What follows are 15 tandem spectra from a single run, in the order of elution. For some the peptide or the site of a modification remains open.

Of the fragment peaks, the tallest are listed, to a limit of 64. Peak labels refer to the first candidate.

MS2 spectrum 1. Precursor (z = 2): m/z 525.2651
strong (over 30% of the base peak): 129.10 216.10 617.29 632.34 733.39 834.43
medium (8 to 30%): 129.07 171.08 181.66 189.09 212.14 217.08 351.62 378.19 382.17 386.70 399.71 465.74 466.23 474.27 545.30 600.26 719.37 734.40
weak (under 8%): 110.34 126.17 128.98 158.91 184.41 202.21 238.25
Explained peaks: y5 at 474.27 | y6 at 545.30 | y7 at 632.34 | y8 at 733.39 | y9 at 834.43 | b2 at 216.10 | y1-18 at 129.10 | y10-18^2 at 465.74 | y10-17^2 at 466.23 | internal-TS-18 at 171.08 | internal-TS at 189.09
Match: TNTTSAANAAK
Certainty: 0.99

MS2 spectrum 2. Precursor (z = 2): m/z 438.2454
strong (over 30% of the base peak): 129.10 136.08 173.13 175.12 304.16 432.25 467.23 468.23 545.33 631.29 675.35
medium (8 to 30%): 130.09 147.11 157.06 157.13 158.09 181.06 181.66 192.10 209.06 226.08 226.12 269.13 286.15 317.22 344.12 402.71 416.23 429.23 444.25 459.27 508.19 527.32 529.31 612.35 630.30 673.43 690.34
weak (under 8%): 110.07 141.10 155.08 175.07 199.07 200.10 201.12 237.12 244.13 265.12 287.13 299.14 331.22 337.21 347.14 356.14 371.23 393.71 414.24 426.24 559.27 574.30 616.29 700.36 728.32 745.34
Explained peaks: y1 at 147.11 | y3 at 317.22 | y4 at 432.25 | y5 at 545.33 | y6 at 673.43 | y6^2 at 337.21 | b4 at 444.25 | b5 at 559.27 | b6 at 616.29 | y1-18 at 129.10 | y1-17 at 130.09 | y4-18 at 414.24 | b4-18 at 426.24 | a2 at 175.07
Match: SDKLN[+0.9840]GLK
Certainty: 0.99

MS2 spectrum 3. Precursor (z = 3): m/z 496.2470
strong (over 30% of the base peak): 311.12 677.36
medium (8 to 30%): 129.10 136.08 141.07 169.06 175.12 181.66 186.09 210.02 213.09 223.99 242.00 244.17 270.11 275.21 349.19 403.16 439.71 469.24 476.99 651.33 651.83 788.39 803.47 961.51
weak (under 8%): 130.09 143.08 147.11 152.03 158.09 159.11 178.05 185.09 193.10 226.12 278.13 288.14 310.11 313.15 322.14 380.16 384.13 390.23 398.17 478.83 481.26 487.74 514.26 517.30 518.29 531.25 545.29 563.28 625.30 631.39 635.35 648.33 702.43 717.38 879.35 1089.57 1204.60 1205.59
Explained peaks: y1 at 147.11 | y2 at 275.21 | y3 at 390.23 | y5 at 677.36 | y8 at 961.51 | y8^2 at 481.26 | y10 at 1089.57 | y10^2 at 545.29 | y11 at 1204.60 | y12^2 at 651.33 | b2 at 186.09 | b4 at 398.17 | y1-18 at 129.10 | y1-17 at 130.09 | y4-17 at 563.28 | y6-17 at 788.39 | b2-17 at 169.06 | b4-18 at 380.16 | a2 at 158.09 | internal-PDG at 270.11 | internal-PW[+3.9949]D at 403.16 | internal-PW[+3.9949]DK at 531.25 | y12^2 iso1 at 651.83
Match: ANPDGAGVQPW[+3.9949]DKK
Certainty: 0.90

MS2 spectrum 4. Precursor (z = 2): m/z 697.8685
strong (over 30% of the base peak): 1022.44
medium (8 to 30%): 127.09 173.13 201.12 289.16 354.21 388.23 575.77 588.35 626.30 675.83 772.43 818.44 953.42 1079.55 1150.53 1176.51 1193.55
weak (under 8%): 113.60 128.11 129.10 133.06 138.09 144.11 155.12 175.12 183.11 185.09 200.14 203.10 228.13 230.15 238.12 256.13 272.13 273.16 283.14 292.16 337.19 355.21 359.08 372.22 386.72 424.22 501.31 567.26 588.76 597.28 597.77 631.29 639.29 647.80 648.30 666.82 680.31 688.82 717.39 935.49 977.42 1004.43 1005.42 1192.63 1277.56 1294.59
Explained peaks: y1 at 175.12 | y7 at 772.43 | y7^2 at 386.72 | y8 at 935.49 | y10 at 1079.55 | y11 at 1192.63 | b2 at 203.10 | b2-18 at 185.09
Match: TTIGSYPQTSAIR
Certainty: 0.75

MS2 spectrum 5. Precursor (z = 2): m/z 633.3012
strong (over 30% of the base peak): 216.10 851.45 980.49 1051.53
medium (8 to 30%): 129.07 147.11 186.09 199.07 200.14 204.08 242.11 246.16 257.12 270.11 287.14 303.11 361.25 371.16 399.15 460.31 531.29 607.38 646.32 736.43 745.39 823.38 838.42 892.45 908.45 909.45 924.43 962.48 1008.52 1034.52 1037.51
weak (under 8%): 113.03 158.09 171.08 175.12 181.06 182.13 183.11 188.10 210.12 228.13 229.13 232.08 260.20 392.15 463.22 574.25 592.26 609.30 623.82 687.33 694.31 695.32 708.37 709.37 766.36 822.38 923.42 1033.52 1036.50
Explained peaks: y1 at 175.12 | y5 at 531.29 | y6 at 646.32 | y7 at 745.39 | y8 at 892.45 | y10 at 1034.52 | b2 at 232.08 | b3 at 303.11 | y1-17 at 158.09 | a2 at 204.08
Match: C[+57.0215]AAAFVN[+0.9840]GIEGR
Certainty: 0.90

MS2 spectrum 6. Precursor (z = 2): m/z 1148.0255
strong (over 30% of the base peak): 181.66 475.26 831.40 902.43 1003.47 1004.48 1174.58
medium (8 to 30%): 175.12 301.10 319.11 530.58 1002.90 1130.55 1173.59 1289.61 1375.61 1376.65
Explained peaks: y1 at 175.12 | y4 at 475.26 | y8 at 831.40 | y9 at 902.43 | y10 at 1003.47 | y12 at 1173.59 | b3 at 319.11 | b3-18 at 301.10 | y10 iso1 at 1004.48 | y12 iso1 at 1174.58
Match: ASC[+57.0215]LNSDGLSDGLTAPSGDAQTR as its M+2 isotope
Certainty: 0.90

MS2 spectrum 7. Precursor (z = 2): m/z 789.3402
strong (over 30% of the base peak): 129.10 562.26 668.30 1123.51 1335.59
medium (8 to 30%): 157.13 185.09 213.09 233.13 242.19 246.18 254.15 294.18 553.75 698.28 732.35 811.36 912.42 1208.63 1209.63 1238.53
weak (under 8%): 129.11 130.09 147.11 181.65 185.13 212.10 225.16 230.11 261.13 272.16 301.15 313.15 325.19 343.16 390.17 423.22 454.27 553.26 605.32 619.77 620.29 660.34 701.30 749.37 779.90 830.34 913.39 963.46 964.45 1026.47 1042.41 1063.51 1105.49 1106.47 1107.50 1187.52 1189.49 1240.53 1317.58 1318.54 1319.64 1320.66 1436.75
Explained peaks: no assignments
Match: unidentified

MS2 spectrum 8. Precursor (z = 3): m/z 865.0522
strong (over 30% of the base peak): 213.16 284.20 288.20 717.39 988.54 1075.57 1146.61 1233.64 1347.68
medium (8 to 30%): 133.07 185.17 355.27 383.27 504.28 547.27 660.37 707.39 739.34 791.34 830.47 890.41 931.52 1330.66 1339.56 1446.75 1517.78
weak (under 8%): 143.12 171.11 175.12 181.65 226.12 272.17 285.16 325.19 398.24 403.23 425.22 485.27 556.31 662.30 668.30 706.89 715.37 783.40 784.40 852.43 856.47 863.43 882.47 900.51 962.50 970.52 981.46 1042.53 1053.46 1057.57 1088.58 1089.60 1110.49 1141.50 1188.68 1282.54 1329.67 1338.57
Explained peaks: y1 at 175.12 | y2 at 272.17 | y5 at 547.27 | y6 at 662.30 | y7 at 791.34 | y8 at 890.41 | y9 at 1053.46 | y10 at 1110.49 | y12 at 1282.54 | y13 at 1339.56 | b7 at 668.30 | b8 at 739.34 | b9 at 852.43 | b10 at 981.46 | b11 at 1141.50
Match: STAHAAEALEC[+57.0215]LGGN[+0.9840]GYVEDSGMPR
Certainty: 0.85

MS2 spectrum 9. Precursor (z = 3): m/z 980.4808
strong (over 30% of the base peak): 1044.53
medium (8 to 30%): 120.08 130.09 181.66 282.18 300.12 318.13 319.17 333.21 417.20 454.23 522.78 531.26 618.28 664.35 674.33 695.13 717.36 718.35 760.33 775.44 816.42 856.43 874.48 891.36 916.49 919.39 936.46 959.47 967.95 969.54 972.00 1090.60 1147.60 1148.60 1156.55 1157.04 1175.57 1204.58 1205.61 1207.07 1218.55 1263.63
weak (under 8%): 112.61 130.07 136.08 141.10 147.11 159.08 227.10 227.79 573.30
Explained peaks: y3 at 319.17 | y5 at 531.26 | y6 at 618.28 | y7 at 717.36 | y8 at 816.42 | b3 at 300.12 | b12-18^2 at 664.35 | imm. Y at 136.08
Match: GQNLLTGYIRDNYPDGNMVVVSPDSGR as its M+2 isotope
Certainty: 0.40
Lower-ranked matches: GQNLLTGYIRDN[+0.9840]YPDGNMVVVSPDSGR as its M+1 isotope (confidence 0.10); GQNLLTGYIRDNYPDGN[+0.9840]MVVVSPDSGR as its M+1 isotope (confidence 0.10)
Either deamidation, or the instrument picked a heavier isotope.

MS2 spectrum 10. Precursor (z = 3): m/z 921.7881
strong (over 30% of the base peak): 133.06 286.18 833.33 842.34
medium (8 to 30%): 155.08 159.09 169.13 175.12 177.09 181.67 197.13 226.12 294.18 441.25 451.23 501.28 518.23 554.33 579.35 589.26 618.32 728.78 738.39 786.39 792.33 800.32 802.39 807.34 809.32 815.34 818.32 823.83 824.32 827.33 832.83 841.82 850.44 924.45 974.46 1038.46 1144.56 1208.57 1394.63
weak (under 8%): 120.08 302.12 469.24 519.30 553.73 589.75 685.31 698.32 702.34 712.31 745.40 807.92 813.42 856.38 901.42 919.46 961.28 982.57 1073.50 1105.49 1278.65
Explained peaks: y1 at 175.12 | y6 at 618.32 | y10 at 1038.46 | y12 at 1208.57 | y13 at 1394.63 | b5 at 441.25 | b6 at 554.33 | y10-64 at 974.46 | y12-64 at 1144.56 | imm. F at 120.08 | imm. W at 159.09
Match: VVGGQIPTGFDPTVWGISADM[+15.9949]AGSIDR as its M+1 isotope
Certainty: 0.90

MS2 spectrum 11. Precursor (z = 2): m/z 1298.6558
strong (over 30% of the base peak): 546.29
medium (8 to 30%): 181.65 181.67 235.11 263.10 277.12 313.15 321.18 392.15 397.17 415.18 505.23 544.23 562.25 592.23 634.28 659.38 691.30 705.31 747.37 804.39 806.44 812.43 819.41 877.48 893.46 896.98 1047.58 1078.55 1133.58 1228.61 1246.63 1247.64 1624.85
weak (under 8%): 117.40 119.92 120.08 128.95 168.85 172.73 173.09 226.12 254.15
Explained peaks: y3 at 321.18 | y5 at 546.29 | y6 at 659.38 | y7 at 806.44 | y8 at 877.48 | y10 at 1047.58 | y16^2 at 812.43 | b4 at 415.18 | b5 at 562.25 | b6 at 691.30 | b7 at 804.39 | b4-18 at 397.17 | b5-18 at 544.23 | a2 at 173.09 | internal-PQ at 226.12 | internal-YA at 235.11 | internal-DF at 263.10 | internal-FE at 277.12 | internal-DFE at 392.15 | internal-DFEL at 505.23 | imm. F at 120.08
Match: EAVDFELPAPGSYATGIAFLPQSSK as its M+1 isotope
Certainty: 0.90

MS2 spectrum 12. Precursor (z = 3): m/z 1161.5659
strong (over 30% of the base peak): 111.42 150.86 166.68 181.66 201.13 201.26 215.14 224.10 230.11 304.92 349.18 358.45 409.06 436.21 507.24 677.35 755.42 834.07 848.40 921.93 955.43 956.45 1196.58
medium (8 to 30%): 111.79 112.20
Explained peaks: y4 at 436.21 | y5 at 507.24 | y7 at 677.35 | y9 at 955.43 | y11 at 1196.58 | y16^2 at 848.40 | y17^2 at 921.93 | b2 at 215.14 | b7 at 755.42
Match: ITC[+57.0215]PALVLNAEADTGIFPSDAQ[+0.9840]QIYDGLASSDK as its M+1 isotope
Certainty: 0.40
Lower-ranked matches: ITC[+57.0215]PALVLNAEADTGIFPSDAQQIYDGLASSDK as its M+2 isotope (confidence 0.35); ITC[+57.0215]PALVLN[+0.9840]AEADTGIFPSDAQQIYDGLASSDK as its M+1 isotope (confidence 0.10)
Either deamidation, or the instrument picked a heavier isotope.

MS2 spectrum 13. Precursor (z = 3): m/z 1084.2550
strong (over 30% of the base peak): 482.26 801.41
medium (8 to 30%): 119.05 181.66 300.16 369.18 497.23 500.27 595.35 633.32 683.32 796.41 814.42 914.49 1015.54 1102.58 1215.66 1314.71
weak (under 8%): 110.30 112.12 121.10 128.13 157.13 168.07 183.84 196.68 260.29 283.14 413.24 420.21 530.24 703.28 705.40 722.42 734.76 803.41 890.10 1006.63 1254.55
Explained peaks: y4 at 420.21 | y7 at 633.32 | y9 at 801.41 | y10 at 914.49 | y11 at 1015.54 | y12 at 1102.58 | y13 at 1215.66 | y14 at 1314.71 | b3 at 300.16 | b4 at 413.24 | b5 at 500.27 | y15-18^2 at 705.40 | b5-18 at 482.26 | b6-18 at 595.35 | a2 at 157.13 | internal-PAN at 283.14 | internal-PAGGVD at 497.23
Match: ALDISIPC[+57.0215]SAIATLPANGGLVLSTLPAGGVDTGK as its M+1 isotope
Certainty: 0.85

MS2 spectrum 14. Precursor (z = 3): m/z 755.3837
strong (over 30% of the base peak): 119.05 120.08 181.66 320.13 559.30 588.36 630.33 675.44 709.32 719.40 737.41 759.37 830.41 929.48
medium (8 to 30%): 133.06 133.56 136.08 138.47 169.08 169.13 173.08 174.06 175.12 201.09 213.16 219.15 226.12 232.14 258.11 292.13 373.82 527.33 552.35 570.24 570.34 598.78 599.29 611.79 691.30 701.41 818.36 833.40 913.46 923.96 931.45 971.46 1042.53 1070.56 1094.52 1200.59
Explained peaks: y1 at 175.12 | y2 at 232.14 | y5 at 559.30 | y6 at 630.33 | y7 at 759.37 | y8 at 830.41 | y9 at 929.48 | b3 at 258.11 | b7 at 818.36 | b8 at 931.45 | b9 at 1094.52 | imm. Y at 136.08
Match: AADW[+3.9949]QLEIYQLVAEAQQAGR
Certainty: 0.85

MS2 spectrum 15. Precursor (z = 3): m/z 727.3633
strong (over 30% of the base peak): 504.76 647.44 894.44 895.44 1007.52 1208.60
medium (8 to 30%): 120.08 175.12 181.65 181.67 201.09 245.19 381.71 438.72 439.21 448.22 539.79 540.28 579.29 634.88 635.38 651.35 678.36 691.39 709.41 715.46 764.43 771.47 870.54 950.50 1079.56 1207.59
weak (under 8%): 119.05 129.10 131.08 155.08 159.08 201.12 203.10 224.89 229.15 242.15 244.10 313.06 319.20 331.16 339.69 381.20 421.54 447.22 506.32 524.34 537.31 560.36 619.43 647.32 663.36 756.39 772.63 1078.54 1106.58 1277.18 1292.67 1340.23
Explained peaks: y3 at 319.20 | y5 at 537.31 | y6 at 651.35 | y7 at 764.43 | y9 at 950.50 | y10 at 1007.52 | y11 at 1106.58 | b2 at 159.08 | b8 at 756.39 | y1-18 at 129.10 | y2-17 at 201.12 | a2 at 131.08 | internal-GGE at 244.10 | imm. F at 120.08
Match: SAVDIAQAMDAVGGELNAFTAK as its M+1 isotope
Certainty: 0.90

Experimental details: Material from Mycobacterium tuberculosis H37Rv was analysed. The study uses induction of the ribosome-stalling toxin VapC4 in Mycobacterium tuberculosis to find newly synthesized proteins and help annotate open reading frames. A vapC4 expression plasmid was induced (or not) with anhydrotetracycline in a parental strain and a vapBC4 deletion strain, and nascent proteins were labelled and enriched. Proteins were digested with trypsin. MS instrument: Orbitrap Eclipse.